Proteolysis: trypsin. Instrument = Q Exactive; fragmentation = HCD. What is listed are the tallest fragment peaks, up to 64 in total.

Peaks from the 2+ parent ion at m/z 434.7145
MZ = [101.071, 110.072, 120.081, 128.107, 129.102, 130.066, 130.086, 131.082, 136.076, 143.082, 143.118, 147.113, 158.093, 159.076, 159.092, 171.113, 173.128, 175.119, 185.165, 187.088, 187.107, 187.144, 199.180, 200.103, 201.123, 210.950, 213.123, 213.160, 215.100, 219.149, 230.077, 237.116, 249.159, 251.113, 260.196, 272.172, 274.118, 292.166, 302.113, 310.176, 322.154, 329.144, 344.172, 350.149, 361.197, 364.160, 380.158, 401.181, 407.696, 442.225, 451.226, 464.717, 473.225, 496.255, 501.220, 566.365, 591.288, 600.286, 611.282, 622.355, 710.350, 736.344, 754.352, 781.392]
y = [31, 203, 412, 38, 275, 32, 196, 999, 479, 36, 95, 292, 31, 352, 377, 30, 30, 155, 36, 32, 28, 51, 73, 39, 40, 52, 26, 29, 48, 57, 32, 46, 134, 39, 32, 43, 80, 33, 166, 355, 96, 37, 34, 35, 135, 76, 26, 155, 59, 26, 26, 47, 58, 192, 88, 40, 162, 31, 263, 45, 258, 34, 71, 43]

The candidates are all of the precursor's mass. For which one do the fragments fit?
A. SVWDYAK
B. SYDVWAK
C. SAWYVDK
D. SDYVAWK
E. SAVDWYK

E (SAVDWYK).

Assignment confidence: confident, 99%
Ions assigned: 129.102: y1-H2O, 130.086: y1-NH3, 131.082: a2, 136.076: imm Y, 143.118: int. AV-CO, 147.113: y1, 159.076: b2, 159.092: imm W, 171.113: int. AV, 187.107: int. VD-CO, 215.100: int. VD, 274.118: int. DW-CO, 292.166: y2-H2O, 302.113: int. DW, 310.176: y2, 322.154: int. WY-CO, 350.149: int. WY, 401.181: int. VDW, 496.255: y3, 611.282: y4, 710.350: y5, 781.392: y6